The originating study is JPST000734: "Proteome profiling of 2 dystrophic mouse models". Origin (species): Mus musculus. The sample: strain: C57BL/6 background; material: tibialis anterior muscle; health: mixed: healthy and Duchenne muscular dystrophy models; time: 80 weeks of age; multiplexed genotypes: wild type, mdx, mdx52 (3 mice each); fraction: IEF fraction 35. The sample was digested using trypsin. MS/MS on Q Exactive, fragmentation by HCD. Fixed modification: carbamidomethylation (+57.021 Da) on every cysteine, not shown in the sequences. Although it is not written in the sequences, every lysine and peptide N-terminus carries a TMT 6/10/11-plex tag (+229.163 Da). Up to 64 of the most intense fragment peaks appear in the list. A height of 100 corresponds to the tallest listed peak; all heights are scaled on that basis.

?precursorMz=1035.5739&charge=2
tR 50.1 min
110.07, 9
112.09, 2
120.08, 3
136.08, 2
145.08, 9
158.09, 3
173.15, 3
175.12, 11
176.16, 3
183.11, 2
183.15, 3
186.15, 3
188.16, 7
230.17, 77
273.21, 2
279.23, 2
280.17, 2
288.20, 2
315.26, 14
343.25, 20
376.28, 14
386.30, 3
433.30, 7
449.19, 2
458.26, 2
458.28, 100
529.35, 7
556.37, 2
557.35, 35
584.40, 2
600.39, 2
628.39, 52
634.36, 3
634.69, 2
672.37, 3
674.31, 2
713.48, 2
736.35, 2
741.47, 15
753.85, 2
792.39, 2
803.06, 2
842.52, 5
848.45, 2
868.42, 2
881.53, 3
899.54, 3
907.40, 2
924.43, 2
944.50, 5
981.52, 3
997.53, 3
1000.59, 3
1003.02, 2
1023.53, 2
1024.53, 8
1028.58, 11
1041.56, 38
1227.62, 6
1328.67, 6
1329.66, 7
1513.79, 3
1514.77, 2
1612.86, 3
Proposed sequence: LDVAITGEPPPTATW(+3.99)LR (medium)
Ions assigned: 112.09 = imm. R-NH3 | 158.09 = y1-NH3 | 175.12 = y1 | 230.17 = whole tag | 288.20 = y2 | 315.26 = a1 | 343.25 = b1 | 458.28 = b2 | 529.35 = a3 | 557.35 = b3 | 600.39 = a4 | 628.39 = b4 | 713.48 = a5 | 741.47 = b5 | 842.52 = b6 | 881.53 = b7-H2O | 899.54 = b7 | 1000.59 = a8 | 1028.58 = b8 | 1513.79 = y14 | 1612.86 = y15